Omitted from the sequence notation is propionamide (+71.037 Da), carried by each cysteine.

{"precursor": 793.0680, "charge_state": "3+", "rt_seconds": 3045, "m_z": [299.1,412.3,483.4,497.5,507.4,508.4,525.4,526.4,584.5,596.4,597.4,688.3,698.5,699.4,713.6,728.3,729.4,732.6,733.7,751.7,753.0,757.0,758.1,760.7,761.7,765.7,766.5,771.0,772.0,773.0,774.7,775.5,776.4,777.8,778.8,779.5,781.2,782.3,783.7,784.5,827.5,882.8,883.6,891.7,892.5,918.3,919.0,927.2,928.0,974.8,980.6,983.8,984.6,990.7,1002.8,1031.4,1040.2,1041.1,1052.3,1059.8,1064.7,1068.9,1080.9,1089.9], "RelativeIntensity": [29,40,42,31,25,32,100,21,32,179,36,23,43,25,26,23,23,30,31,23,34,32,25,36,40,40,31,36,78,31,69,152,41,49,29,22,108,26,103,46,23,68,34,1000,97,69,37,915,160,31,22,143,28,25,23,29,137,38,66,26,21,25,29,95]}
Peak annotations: 584.5 (y5), 698.5 (y6 +N), 827.5 (y7 +E), 990.7 (y8 +Y), 891.7 (y15^2), 927.2 (y16^2 +A), 983.8 (y17^2 +I), 1040.2 (y18^2 +L), 1089.9 (y19^2 +V), 299.1 (b3 +AQV), 412.3 (b4 +L), 525.4 (b5 +I), 596.4 (b6 +A), 526.4 (b5 isotope), 597.4 (b6 isotope), 699.4 (y6 isotope)
Candidate: AQVLIAPAM[+15.9949]NTNM[+15.9949]YENPIVQK
Conf.: confident, 99%
Other candidates: none found
PTMs: oxidation on M9 and oxidation on M13
Theoretical neutral mass: 2376.1818 Da
Share of listed intensity explained: 57%
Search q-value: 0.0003
Source protein: Coenzyme A biosynthesis bifunctional protein CoaBC (coaBC, Q182S7)
Residues: 115-135
Protein's organism: Clostridioides difficile
Neutral mass: 2376.182 Da

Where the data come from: The sample under study is from Clostridioides difficile 630. Proteins were digested with trypsin. Fragmentation by CID; spectra measured on LTQ Orbitrap Velos. Expect fragment mass errors of up to 0.5 m/z.